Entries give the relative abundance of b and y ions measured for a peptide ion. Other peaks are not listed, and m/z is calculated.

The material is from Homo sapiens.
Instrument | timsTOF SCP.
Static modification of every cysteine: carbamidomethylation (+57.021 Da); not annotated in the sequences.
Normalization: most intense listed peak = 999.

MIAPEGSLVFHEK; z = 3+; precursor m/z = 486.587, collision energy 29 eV
245.132 251 b2
276.155 322 y2
316.169 308 b3
413.214 777 y3
413.222 197 b4
458.748 380 y8²⁺
542.264 369 b5
560.283 591 y4
571.796 999 y10²⁺
607.314 190 y11²⁺
659.351 430 y5
772.435 286 y6
859.467 229 y7
916.489 315 y8
1045.531 204 y9
1045.539 347 b10
1142.584 104 y10

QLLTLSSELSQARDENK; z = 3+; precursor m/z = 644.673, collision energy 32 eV
242.150 423 b2
355.234 415 b3
390.198 382 y3
430.715 359 y7²⁺
456.282 284 b4
474.231 939 y8²⁺
530.773 303 y9²⁺
569.366 415 b5
595.294 539 y10²⁺
638.810 554 y11²⁺
661.326 266 y5
682.326 831 y12²⁺
714.396 221 b13²⁺
732.363 270 y6
738.868 999 y13²⁺
789.392 789 y14²⁺
845.934 748 y15²⁺
860.422 225 y7
893.453 333 b16²⁺
902.476 314 y16²⁺
947.454 329 y8
985.556 262 b9
1060.538 464 y9
1189.581 172 y10
1276.613 240 y11
1363.645 266 y12

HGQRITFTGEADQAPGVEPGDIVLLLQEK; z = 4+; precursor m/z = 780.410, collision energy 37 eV
404.214 999 y3
517.298 510 y4
564.283 338 b10²⁺
564.337 379 y10²⁺
599.802 923 b11²⁺
612.864 834 y11²⁺
630.382 689 y5
743.466 420 y6
755.430 689 y14²⁺
756.863 503 b14²⁺
803.956 572 y15²⁺
955.619 703 y8
1089.568 813 y21²⁺